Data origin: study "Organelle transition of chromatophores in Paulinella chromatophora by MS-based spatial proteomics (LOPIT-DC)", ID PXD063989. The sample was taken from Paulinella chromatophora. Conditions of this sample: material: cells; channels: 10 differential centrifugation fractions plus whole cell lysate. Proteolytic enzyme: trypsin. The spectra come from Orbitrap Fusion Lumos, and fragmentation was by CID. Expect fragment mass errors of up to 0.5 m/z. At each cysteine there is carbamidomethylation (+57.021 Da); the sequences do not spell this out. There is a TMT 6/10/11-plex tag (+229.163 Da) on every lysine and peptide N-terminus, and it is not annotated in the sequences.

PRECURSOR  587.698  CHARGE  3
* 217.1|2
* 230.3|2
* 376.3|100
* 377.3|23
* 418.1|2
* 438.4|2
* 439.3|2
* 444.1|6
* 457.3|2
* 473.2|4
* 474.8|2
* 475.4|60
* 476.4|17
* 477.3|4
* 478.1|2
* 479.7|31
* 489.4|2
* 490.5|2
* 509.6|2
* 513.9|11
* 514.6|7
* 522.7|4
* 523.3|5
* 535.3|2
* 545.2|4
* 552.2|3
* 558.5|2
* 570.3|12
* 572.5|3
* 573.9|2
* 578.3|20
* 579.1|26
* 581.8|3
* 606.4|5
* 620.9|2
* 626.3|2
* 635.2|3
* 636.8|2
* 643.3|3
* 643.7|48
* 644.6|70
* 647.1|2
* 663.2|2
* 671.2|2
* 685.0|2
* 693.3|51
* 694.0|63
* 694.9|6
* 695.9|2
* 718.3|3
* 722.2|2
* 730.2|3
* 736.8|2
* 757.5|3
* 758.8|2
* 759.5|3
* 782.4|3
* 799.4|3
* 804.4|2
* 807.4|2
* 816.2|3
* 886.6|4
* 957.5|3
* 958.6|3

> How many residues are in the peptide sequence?
12 residues long.

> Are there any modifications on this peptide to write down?
Modifications to report: none.

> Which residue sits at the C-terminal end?
Lysine, i.e. K.

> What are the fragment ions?
376.3  y1
377.3  y1 13C
438.4  y6^2
475.4  y2
476.4  y2 13C
479.7  b7^2
513.9  b8-H2O^2
570.3  y3-H2O
578.3  b9-H2O^2
643.7  b10^2
693.3  b11^2
757.5  b5
886.6  b6

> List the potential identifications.
TLSLLEASELVK
Conf.: very strong, 99%
Competing matches: n/a

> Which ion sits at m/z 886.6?
Ion: b6. m/z: 886.6. Corresponds to the first 6 residues (TLSLLE), charge 1+.

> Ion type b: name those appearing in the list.
b5, b6, b7, b10 and b11.

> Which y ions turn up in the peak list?
y1, y2 and y6.